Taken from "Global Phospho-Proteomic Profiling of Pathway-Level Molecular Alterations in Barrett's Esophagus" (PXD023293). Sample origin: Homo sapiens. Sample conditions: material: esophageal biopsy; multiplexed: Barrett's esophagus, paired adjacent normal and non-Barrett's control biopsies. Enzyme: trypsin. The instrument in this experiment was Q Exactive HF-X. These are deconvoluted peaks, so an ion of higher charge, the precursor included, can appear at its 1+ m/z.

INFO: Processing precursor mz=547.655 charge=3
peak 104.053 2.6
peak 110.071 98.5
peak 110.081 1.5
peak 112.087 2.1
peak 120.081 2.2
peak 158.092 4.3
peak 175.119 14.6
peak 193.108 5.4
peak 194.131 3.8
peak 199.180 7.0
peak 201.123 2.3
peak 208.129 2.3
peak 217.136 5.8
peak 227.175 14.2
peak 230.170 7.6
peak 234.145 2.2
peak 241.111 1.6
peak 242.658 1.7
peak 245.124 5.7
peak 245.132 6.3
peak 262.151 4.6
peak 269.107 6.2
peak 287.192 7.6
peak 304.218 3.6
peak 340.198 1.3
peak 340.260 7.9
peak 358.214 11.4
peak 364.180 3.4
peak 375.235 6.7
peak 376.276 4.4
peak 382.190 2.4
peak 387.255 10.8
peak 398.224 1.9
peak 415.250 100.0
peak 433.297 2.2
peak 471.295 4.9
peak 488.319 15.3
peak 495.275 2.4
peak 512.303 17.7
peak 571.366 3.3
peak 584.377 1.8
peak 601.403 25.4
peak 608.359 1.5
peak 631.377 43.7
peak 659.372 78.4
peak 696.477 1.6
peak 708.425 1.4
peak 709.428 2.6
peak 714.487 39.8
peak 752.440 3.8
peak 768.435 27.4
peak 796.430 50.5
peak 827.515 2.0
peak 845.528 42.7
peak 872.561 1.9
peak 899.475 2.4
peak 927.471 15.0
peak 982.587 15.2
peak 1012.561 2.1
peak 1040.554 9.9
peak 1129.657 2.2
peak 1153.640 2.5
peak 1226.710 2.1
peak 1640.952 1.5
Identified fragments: 175.119: y1; 262.151: y2; 375.235: y3; 488.319: y4; 601.403: y5; 714.487: y6; 845.528: y7; 982.587: y8; 1129.657: y9; 1226.710: y10; 287.192: b1; 415.250: b2; 512.303: b3; 659.372: b4; 796.430: b5; 927.471: b6; 1040.554: b7; 1153.640: b8; 158.092: y1-NH3; 245.124: y2-NH3; 471.295: y4-NH3; 584.377: y5-NH3; 696.477: y6-H2O; 827.515: y7-H2O; 398.224: b2-NH3; 495.275: b3-NH3; 387.255: a2; 631.377: a4; 768.435: a5; 899.475: a6; 1012.561: a7; 1640.952: parent; 199.180: internal-LL-CO; 201.123: internal-LS; 217.136: internal-ML-CO; 227.175: internal-LL; 241.111: internal-HM-CO; 245.132: internal-ML; 269.107: internal-HM; 340.260: internal-LLL; 358.214: internal-MLL; 382.190: internal-PFH; 104.053: M immonium; 110.071: H immonium; 112.087: R-NH3 immonium; 120.081: F immonium; 230.170: intact tag
Call: (+229.16)-GQPFHMLLLLSR (0.99)
Modifications: a TMT 6/10/11-plex tag on the N-terminus | Intensity explained: 94% | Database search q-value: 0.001 | Residues whose order the peaks leave open: none